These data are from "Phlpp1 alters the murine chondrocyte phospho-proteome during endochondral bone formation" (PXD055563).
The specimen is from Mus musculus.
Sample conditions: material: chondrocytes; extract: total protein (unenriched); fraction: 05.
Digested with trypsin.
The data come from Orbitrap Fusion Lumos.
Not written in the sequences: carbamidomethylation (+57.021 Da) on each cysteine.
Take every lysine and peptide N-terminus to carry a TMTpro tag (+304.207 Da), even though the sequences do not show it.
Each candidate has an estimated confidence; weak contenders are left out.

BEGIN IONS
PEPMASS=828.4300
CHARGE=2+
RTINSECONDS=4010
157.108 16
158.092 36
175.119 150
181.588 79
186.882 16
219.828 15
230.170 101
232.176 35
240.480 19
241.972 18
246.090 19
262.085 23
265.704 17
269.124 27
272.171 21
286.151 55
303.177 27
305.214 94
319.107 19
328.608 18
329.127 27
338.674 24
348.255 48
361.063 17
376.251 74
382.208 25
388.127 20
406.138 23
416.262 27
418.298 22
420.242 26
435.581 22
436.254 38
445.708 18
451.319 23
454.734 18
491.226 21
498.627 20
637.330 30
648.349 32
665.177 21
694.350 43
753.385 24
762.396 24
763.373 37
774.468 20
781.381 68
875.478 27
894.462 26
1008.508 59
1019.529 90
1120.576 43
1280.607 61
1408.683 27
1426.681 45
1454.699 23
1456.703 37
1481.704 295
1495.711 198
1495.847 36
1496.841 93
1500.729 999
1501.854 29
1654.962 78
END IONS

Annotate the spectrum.
y1 = 175.12, cleaved tag = 305.21, y9 = 1019.53, b1 = 376.25, b5 = 781.38, y11 = 1280.61, b7 = 1008.51, y2-NH3 = 286.15, a1 = 348.26, b4 = 694.35, y10 = 1120.58, b5-H2O = 763.37, y1-NH3 = 158.09, y5 = 648.35, b3 = 637.33, y7 = 875.48, y2 = 303.18, y3 = 416.26, b6 = 894.46, a5 = 753.39, y6 = 762.40, internal CTGS = 406.14, internal CTG = 319.11, y1-H2O = 157.11

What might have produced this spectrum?
ACTGSLNMTLQR (99%)

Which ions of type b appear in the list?
b1, b3, b4, b5, b6 and b7.

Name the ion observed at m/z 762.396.
The peak at m/z 762.396 comes from y6, that is, the last 6 residues (NMTLQR), charge 1+.

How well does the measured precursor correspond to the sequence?
Calculation gives m/z 828.4301, hence an error of -0.1 ppm.